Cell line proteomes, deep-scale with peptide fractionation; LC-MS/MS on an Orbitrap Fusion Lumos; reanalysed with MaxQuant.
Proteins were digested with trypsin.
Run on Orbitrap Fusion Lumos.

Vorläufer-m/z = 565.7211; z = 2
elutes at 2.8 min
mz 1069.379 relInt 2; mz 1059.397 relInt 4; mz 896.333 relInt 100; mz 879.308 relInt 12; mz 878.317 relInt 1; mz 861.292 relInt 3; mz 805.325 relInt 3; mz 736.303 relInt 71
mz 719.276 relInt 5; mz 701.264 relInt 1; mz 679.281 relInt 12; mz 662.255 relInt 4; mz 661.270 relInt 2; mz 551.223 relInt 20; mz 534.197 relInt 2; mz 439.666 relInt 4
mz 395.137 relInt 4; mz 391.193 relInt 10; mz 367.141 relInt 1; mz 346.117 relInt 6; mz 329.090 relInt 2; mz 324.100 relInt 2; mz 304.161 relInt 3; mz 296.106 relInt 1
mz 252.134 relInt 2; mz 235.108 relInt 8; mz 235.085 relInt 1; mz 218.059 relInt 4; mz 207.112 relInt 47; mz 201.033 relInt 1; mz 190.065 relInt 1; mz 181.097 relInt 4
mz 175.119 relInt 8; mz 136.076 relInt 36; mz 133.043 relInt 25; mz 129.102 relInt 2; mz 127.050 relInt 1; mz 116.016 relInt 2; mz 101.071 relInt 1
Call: AYC(cam)GQC(cam)SER
Posterior probability: 0.99
Runners-up: nothing close
Formula: C43H67N15O17S2; Calculated monoisotopic mass: 1129.4281 Da; Explained intensity: 94%; Bond coverage: 8 of 8; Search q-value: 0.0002
Peaks accounted for:
- y1, 175.12
- y2, 304.16
- y3, 391.19
- y4, 551.22
- y5, 679.28
- y6, 736.30
- y7, 896.33
- y8, 1059.40
- b2, 235.11
- b3, 395.14
- y4-NH3, 534.20
- y5-H2O, 661.27
- y5-NH3, 662.26
- y6-NH3, 719.28
- y7-H2O, 878.32
- y7-NH3, 879.31
- y7-H2O^2, 439.67
- a2, 207.11
- a3, 367.14
- int(C(cam)G-CO), 190.07
- int(C(cam)G), 218.06
- int(YC(cam)-CO), 296.11
- int(YC(cam)), 324.10
- int(C(cam)GQ), 346.12
- imm Q, 101.07
- imm C(cam), 133.04
- imm Y, 136.08